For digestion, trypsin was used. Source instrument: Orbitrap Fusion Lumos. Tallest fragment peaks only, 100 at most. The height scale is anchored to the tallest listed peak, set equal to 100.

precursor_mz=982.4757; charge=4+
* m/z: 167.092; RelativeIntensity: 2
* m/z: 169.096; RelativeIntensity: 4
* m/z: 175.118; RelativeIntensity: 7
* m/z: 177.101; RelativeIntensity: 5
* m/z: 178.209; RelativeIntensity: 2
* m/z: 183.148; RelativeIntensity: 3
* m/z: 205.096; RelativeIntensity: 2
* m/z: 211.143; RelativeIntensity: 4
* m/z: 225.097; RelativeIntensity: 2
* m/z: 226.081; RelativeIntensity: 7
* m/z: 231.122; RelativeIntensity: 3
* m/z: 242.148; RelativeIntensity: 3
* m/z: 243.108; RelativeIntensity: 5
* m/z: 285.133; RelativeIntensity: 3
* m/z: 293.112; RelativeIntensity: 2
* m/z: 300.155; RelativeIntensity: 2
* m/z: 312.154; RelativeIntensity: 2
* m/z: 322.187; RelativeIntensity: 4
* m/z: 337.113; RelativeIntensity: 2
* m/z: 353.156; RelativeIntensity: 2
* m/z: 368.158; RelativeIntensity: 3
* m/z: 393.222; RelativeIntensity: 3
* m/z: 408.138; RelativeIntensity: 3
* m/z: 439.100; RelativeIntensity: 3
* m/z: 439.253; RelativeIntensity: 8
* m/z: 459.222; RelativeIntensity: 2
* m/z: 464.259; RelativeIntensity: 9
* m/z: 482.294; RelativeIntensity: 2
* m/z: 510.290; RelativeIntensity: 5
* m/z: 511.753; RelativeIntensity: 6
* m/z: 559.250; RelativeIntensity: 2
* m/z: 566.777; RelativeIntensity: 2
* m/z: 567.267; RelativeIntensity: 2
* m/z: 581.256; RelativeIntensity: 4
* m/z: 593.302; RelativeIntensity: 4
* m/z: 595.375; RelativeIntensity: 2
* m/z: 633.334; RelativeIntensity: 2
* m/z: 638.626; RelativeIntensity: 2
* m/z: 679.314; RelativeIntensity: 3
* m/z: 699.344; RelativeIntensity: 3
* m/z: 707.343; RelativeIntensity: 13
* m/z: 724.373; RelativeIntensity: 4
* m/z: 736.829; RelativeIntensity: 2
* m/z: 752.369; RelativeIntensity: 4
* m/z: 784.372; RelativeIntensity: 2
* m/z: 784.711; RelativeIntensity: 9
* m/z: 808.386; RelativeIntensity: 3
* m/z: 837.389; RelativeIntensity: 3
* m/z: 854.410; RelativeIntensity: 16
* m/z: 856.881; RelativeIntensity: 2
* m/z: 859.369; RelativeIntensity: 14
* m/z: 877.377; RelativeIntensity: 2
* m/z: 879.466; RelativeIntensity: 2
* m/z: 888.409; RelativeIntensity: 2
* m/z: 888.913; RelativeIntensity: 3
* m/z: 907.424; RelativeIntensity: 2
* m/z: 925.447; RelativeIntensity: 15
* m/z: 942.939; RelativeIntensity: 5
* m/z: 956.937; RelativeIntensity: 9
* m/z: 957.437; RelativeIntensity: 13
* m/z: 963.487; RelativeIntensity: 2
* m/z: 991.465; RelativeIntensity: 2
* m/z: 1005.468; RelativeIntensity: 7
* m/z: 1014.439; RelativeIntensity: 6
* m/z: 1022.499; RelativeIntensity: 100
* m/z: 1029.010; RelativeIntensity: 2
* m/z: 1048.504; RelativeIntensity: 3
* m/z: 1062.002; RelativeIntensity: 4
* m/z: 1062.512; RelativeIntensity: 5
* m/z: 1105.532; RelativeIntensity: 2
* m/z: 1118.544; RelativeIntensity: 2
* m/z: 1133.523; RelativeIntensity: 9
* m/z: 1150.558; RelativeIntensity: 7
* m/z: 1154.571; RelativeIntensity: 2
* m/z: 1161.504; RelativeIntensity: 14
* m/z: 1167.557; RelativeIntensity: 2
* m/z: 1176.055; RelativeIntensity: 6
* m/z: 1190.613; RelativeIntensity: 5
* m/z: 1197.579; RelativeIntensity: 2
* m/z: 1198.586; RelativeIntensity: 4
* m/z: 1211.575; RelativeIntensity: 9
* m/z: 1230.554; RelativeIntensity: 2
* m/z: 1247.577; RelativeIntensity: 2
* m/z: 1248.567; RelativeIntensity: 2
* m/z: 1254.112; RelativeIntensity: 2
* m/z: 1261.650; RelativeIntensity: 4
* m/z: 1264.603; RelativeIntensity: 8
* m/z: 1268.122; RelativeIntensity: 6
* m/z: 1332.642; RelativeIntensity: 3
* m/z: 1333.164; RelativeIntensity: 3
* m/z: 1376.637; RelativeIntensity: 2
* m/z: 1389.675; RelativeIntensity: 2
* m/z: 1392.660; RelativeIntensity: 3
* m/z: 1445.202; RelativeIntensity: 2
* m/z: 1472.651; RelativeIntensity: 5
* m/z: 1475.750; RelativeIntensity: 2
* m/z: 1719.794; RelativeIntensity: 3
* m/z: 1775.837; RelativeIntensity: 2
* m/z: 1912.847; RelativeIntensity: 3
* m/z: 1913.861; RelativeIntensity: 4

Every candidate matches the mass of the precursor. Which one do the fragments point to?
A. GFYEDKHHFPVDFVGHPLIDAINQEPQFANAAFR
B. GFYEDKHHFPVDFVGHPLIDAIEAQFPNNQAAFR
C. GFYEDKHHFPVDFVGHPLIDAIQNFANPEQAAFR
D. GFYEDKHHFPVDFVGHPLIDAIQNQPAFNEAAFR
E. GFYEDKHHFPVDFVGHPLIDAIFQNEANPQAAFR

Candidate D: GFYEDKHHFPVDFVGHPLIDAIQNQPAFNEAAFR. Matched b and y fragment ions: 26 for A, 26 for B, 27 for C, 32 for D and 25 for E.

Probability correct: 99%
Fragment annotation: 169.096 [PA internal]; 175.118 [y1]; 177.101 [a2]; 183.148 [PL-CO internal]; 205.096 [b2]; 211.143 [PL internal]; 242.148 [IQ internal]; 243.108 [QN internal]; 285.133 [HF internal]; 293.112 [YE internal]; 300.155 [IDA internal]; 312.154 [PVD internal]; 322.187 [y2]; 368.158 [b3]; 393.222 [y3]; 408.138 [YED internal]; 439.253 [PLID internal]; 459.222 [FPVD internal]; 464.259 [y4]; 510.290 [PLIDA internal]; 511.753 [y9²⁺]; 559.250 [PAFNE internal]; 566.777 [y10-H2O²⁺]; 567.267 [y10-NH3²⁺]; 581.256 [b9²⁺]; 593.302 [y5]; 679.314 [b11²⁺]; 707.343 [y6]; 736.829 [b12²⁺]; 784.372 [b20³⁺]; 837.389 [y7-NH3]; 854.410 [y7]; 859.369 [b7-H2O]; 877.377 [b7]; 888.409 [b15²⁺]; 888.913 [b15²⁺ isotope]; 925.447 [y8]; 956.937 [b16²⁺]; 957.437 [b16²⁺ isotope]; 1005.468 [b17²⁺]; 1014.439 [b8]; 1022.499 [y9]; 1062.002 [b18²⁺]; 1062.512 [b18²⁺ isotope]; 1118.544 [b19²⁺]; 1133.523 [y10-NH3]; 1150.558 [y10]; 1161.504 [b9]; 1167.557 [b20-NH3²⁺]; 1176.055 [b20²⁺]; 1211.575 [b21²⁺]; 1247.577 [y11-NH3]; 1264.603 [y11]; 1268.122 [b22²⁺]; 1392.660 [y12]; 1472.651 [b12]; 1912.847 [b16]; 1913.861 [b16 isotope]